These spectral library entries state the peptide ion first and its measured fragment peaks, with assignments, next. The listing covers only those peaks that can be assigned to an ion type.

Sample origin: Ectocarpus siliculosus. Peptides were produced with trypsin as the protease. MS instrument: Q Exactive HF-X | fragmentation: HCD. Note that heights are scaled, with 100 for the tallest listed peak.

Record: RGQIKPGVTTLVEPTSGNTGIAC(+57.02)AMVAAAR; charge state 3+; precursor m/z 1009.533
388.231 21 y4
455.272 19 b4
487.293 9 y5
519.800 8 b10^2+
567.339 11 b11-H2O^2+
576.350 26 b11^2+
583.367 32 b5
616.871 11 b12-H2O^2+
618.330 8 y6
625.881 25 b12^2+
689.367 10 y7
690.403 63 b13^2+
738.920 10 b14^2+
815.380 11 y17-H2O^2+
824.396 62 y17^2+
836.497 10 b8
849.407 27 y8
920.441 60 y9
997.540 14 b20^2+
1003.855 17 p-NH3^3+
1090.552 45 y11
1191.596 24 y12
1250.755 27 b12
1362.649 28 y14
1379.803 73 b13
1449.685 21 y15
1550.752 12 y16
1630.781 13 y17-NH3
1647.796 100 y17
1776.846 34 y18
P(correct): 99%

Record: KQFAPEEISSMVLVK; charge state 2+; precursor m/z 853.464
120.081 31 immonium F
129.103 100 y1-H2O
130.087 26 y1-NH3
147.113 52 y1
239.151 27 b2-H2O
240.134 32 b2-NH3
246.181 28 y2
257.161 22 b2
347.172 28 int. QFA
356.146 11 int. PEE
359.266 20 y3
404.231 21 b3
469.231 12 int. PEEI
475.267 55 b4
616.333 13 y11^2+
763.447 13 y7
1231.663 78 y11
1248.595 12 b11
1302.701 19 y12
1347.663 14 b12
1449.770 29 y13
P(correct): 99%